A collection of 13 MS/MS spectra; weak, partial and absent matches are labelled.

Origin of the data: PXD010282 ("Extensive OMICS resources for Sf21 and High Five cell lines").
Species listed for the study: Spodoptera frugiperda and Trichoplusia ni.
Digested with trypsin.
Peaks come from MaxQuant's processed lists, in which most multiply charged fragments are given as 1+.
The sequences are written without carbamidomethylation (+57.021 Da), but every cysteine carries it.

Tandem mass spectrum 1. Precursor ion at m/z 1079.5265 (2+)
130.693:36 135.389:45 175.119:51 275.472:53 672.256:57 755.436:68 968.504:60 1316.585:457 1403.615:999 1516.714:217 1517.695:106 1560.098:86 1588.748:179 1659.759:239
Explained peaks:
175.119 y1
755.436 b7
1316.585 y11
1403.615 y12
1516.714 y13
Suggested sequence: KEEIAALSGPSEFNEFYAR
Confidence: 60%

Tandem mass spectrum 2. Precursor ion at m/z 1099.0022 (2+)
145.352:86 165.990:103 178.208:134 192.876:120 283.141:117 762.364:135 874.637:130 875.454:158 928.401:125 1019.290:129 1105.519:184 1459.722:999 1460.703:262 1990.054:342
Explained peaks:
283.141 b3-CH4SO
762.364 y7
875.454 y8
1105.519 y10
1459.722 y14
Suggested sequence: M[Oxidation]AQDFEPASVTEITDQEAAK
Confidence: 60%

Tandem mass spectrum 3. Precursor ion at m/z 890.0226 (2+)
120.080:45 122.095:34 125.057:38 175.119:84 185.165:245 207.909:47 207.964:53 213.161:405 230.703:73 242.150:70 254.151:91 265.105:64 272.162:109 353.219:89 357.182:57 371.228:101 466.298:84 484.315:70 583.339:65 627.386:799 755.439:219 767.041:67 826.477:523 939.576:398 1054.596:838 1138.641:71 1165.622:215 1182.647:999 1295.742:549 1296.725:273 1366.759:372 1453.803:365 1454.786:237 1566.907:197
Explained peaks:
175.119 y1
185.165 a2
213.161 b2
242.150 internal LQ
254.151 internal LSA-H2O
272.162 internal LSA
466.298 b5-H2O
484.315 b5
627.386 y5
755.439 y6
826.477 y7
939.576 y8
1054.596 y9
1165.622 y10-NH3
1182.647 y10
1295.742 y11
1366.759 y12
1453.803 y13
1566.907 y14
Suggested sequence: VLLSALQDLAQPLLER
Confidence: 99%

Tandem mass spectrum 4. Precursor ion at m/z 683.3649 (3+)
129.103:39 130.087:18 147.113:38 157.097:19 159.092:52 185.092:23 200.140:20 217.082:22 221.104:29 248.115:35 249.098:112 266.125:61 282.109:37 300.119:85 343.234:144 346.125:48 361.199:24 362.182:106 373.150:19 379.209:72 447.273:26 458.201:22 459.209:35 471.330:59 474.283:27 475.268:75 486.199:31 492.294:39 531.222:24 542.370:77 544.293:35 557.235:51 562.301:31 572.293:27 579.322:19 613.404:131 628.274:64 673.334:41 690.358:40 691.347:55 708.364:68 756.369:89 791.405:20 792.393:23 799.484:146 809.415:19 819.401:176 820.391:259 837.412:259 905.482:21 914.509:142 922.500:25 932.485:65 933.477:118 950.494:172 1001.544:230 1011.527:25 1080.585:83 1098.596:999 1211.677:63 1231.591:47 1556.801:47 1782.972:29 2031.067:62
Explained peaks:
129.103 y1-H2O
130.087 y1-NH3
147.113 y1
157.097 internal PS-CO
159.092 imm(W)
185.092 internal PS
200.140 internal AK
217.082 internal SE
248.115 b2-H2O
249.098 b2-NH3
266.125 b2
282.109 internal PSD-H2O
300.119 internal PSD
343.234 y3
346.125 internal SEE
361.199 b3-H2O
362.182 b3-NH3
373.150 internal DWA
379.209 b3
459.209 internal LSEE
471.330 y4
474.283 b4-H2O
475.268 b4-NH3
486.199 internal PSDW
492.294 b4
542.370 y5
557.235 internal PSDWA
562.301 b5-NH3
579.322 b5
613.404 y6
628.274 internal PSDWAA
690.358 b6-H2O
691.347 b6-NH3
708.364 b6
799.484 y7
809.415 a7
819.401 b7-H2O
820.391 b7-NH3
837.412 b7
914.509 y8
922.500 a8
932.485 b8-H2O
933.477 b8-NH3
950.494 b8
1001.544 y9
1080.585 y10-H2O
1098.596 y10
1211.677 y11
1231.591 b11-H2O
1556.801 y14
1782.972 y16
Suggested sequence: QHLLSEELPSDWAAKPVK
Confidence: 99%

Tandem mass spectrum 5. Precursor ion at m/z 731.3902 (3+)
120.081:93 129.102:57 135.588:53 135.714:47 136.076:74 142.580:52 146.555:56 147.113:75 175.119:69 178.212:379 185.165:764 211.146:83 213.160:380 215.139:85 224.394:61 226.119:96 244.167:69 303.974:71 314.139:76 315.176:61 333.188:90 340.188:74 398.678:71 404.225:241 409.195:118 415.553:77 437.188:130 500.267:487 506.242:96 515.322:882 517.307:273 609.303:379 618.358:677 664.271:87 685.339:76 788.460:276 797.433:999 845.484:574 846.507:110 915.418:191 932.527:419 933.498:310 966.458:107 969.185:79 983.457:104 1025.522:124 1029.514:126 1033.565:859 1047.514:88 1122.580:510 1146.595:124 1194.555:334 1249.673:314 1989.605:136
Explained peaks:
120.081 imm(F)
175.119 y1
185.165 a2
213.160 b2
215.139 internal LT
315.176 y3-H2O
333.188 y3
404.225 y4
517.307 y5
618.358 y6
788.460 y8
845.484 y9
915.418 b9-H2O
1033.565 y11
Suggested sequence: IVAGFDNESLLTSGGLTIAGTR
Confidence: 90%

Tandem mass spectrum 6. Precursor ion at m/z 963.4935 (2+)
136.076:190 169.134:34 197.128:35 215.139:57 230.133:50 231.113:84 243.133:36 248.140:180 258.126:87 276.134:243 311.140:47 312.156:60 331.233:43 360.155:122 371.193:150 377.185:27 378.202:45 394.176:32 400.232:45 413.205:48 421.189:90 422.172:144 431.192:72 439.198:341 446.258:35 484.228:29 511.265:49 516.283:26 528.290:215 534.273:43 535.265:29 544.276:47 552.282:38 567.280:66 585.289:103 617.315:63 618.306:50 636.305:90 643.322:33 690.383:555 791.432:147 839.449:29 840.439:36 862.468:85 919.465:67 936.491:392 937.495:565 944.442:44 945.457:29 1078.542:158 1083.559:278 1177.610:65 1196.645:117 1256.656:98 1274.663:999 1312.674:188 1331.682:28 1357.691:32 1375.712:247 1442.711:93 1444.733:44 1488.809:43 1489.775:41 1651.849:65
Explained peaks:
215.139 a2
243.133 b2
312.156 internal PVD
371.193 b3
400.232 y3
511.265 y4-NH3
528.290 y4
643.322 y5
919.465 y8-NH3
936.491 y8
1083.559 y9
1196.645 y10
1442.711 y12
Suggested sequence: IEQLMDLFPPVDQPQR
Confidence: 99%

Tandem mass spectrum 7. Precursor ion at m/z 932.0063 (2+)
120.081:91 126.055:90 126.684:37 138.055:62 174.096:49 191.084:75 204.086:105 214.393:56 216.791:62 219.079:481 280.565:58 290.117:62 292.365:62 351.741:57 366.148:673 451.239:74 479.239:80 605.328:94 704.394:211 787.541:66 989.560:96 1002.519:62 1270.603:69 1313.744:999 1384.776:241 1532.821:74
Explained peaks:
120.081 imm(F)
191.084 a2
219.079 b2
366.148 b3
451.239 a4
479.239 b4
605.328 y7
704.394 y8
989.560 y11
1313.744 y14
1384.776 y15
Suggested sequence: M[Oxidation]AFIAPNITAIVGASTAAK
Confidence: 90%

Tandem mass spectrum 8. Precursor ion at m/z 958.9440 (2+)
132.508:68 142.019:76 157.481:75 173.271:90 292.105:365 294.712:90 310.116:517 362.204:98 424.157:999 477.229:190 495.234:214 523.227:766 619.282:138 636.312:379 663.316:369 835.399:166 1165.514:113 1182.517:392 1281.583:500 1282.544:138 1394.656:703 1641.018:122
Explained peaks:
292.105 b3-H2O
310.116 b3
362.204 y3
424.157 b4
477.229 y4
495.234 a5
523.227 b5
619.282 b6-NH3
636.312 b6
663.316 y5
835.399 y7
1182.517 y10
1281.583 y11
1394.656 y12
Suggested sequence: GDHNVIVDTMTAWDSQK
Confidence: 99%

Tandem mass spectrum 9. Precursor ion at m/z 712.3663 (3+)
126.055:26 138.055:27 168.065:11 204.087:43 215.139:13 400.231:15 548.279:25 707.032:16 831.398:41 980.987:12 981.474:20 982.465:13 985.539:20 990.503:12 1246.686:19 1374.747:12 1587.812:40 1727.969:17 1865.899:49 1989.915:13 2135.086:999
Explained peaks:
548.279 y5
831.398 y8
980.987 b18^2
1587.812 b14
1865.899 y17
2135.086 prec
Suggested sequence: LRDLYESLASRPADSSQAR
Confidence: 60%

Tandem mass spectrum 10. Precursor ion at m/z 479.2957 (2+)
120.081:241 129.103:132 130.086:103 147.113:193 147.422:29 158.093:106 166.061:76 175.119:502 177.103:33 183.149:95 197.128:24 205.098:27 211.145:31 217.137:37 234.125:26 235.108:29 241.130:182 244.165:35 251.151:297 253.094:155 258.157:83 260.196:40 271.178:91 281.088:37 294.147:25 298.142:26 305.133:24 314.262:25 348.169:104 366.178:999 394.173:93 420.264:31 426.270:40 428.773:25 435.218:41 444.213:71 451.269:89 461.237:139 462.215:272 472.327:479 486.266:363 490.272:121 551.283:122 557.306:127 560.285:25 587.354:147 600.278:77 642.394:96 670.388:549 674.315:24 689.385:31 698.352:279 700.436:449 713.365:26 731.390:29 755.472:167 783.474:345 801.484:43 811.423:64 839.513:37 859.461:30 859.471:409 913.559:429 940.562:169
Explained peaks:
158.093 y1-NH3
175.119 y1
241.130 b2-NH3
258.157 b2
271.178 y2-NH3
420.264 y7-NH3^2
428.773 y7^2
472.327 y4
486.266 b4
557.306 b5
587.354 y5
642.394 a6
670.388 b6
700.436 y6
783.474 b7
839.513 y7-NH3
Suggested sequence: TRLDALLR
Confidence: 99%

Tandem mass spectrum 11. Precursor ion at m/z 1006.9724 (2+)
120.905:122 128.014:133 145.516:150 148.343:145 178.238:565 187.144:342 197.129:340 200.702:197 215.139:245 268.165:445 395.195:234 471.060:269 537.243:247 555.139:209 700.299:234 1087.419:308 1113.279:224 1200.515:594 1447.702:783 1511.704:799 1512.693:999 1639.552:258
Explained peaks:
187.144 a2
197.129 b2-H2O
215.139 b2
268.165 b3-H2O
537.243 y4
700.299 y5
1087.419 y8
1200.515 y9
1447.702 y12-CH4SO
1511.704 y12
Suggested sequence: LTASEPLTLEEEYDM[Oxidation]QK
Confidence: 90%

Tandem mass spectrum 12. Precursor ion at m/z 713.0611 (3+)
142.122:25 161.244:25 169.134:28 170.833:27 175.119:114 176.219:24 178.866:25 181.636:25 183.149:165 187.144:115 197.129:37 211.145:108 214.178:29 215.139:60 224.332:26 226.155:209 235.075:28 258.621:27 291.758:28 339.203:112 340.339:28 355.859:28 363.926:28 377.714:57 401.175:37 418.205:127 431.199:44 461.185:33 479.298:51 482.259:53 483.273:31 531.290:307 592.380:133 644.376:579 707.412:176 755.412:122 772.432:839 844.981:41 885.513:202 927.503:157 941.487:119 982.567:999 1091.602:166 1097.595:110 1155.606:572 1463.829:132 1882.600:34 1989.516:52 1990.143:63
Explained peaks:
175.119 y1
183.149 internal PL-CO
187.144 a2
197.129 b2-H2O
211.145 internal PL
215.139 b2
226.155 internal PK
235.075 internal SM[Oxidation]
339.203 internal PLQ
377.714 y6-H2O^2
401.175 y3-NH3
418.205 y3
431.199 b4-H2O
479.298 internal PKPVG
482.259 b5-CH4SO
483.273 y8-NH3^2
531.290 y4
592.380 internal PKPVGI
644.376 y5
707.412 b7-CH4SO
755.412 y6-NH3
772.432 y6
844.981 y15^2
885.513 y7
927.503 b9
982.567 y8
1097.595 y9
1155.606 b11
1463.829 y13
Suggested sequence: ITSM[Oxidation]PKPVGIDPLQILNER
Confidence: 99%

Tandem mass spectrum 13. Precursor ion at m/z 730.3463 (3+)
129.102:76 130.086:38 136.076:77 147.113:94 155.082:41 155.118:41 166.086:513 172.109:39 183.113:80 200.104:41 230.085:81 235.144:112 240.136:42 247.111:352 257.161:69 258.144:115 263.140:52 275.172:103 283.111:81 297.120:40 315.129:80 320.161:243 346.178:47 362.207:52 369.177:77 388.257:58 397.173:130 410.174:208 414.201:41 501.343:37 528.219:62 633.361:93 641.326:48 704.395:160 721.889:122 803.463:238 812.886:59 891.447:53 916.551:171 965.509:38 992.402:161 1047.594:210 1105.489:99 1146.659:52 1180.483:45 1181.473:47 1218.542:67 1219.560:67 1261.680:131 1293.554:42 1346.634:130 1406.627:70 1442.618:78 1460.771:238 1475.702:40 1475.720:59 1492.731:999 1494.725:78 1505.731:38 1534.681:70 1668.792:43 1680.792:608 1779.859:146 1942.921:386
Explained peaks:
129.102 y1-H2O
130.086 y1-NH3
136.076 imm(Y)
147.113 y1
183.113 b2-CH4SO
235.144 internal YV-CO
247.111 b2
257.161 y2-H2O
258.144 y2-NH3
263.140 internal YV
275.172 y2
320.161 internal YVG
346.178 b3-CH4SO
388.257 y3
410.174 b3
501.343 y4
1475.702 y12-NH3
1492.731 y12
1680.792 y14
1779.859 y15
1942.921 y16
Suggested sequence: VM[Oxidation]YVGMPDTEDRYDILQK
Confidence: 90%